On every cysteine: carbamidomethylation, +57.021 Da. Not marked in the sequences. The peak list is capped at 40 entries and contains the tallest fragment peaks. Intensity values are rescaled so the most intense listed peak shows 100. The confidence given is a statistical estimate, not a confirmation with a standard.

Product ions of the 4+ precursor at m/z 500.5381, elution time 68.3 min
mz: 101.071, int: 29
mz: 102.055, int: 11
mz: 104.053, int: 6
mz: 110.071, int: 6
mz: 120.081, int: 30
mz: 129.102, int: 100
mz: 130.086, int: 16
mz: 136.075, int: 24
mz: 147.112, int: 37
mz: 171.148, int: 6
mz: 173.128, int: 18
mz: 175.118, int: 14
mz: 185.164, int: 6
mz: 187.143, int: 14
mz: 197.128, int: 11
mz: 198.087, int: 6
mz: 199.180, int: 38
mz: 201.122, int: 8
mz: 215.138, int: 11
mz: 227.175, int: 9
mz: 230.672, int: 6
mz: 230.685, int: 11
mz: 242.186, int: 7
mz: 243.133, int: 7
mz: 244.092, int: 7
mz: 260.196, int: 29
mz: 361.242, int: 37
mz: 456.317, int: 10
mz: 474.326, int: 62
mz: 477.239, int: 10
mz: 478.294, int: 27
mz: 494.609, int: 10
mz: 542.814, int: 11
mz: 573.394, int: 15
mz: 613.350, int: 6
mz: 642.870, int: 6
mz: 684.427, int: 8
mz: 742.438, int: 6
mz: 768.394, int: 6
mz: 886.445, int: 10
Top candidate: LLKEEKEELADQVLTLK (confidence 90%)
Modifications: none
Molecular formula: C89H155N21O30
Precursor error: -0.8 ppm
Intensity explained: 60%
Protein match: E3 ubiquitin-protein ligase BRE1A (RNF20, Q5VTR2)
Precursor neutral mass: 1998.123 Da
Peak annotations:
  147.112 y1
  260.196 y2
  361.242 y3
  474.326 y4
  573.394 y5
  227.175 b2
  613.350 b5
  129.102 y1-H2O
  130.086 y1-NH3
  242.186 y2-H2O
  456.317 y4-H2O
  684.427 y6-NH3
  199.180 a2
  101.071 Imm-Q
  102.055 Imm-E

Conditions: The sample was taken from Homo sapiens. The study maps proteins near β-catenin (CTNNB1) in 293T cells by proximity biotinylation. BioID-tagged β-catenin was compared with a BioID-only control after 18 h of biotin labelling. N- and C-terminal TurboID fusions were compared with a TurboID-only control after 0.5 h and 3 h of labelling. The protease used was trypsin. Peptides were fragmented with HCD and the spectra were recorded on LTQ Orbitrap Velos.